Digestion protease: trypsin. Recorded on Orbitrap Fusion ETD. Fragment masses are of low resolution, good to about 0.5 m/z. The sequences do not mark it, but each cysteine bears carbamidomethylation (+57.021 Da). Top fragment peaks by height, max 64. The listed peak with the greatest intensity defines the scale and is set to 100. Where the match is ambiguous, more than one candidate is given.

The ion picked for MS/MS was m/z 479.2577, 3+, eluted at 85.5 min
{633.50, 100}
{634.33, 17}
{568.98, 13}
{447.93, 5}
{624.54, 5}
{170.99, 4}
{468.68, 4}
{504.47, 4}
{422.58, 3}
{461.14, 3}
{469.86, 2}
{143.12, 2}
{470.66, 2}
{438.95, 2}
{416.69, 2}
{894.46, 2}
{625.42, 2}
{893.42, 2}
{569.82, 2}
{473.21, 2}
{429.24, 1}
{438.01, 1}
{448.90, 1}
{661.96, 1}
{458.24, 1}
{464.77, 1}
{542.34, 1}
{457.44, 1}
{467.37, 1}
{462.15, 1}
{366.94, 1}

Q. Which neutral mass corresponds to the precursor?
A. A neutral mass of 1434.751 Da follows from (m/z − 1.00728) × 3.

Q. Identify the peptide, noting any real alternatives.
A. IGEGYLYPNPGKK (confident, 99%)

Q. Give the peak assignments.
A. {"y11++": 633.50, "y10++": 568.98, "y11-H2O++": 624.54, "b2": 170.99, "b9++": 504.47, "y11+++": 422.58, "a2": 143.12, "b8": 893.42}

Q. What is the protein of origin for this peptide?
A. Gap junction beta-5 protein (Gjb5, Q02739), residues 109 to 121.

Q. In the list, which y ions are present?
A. y10 and y11.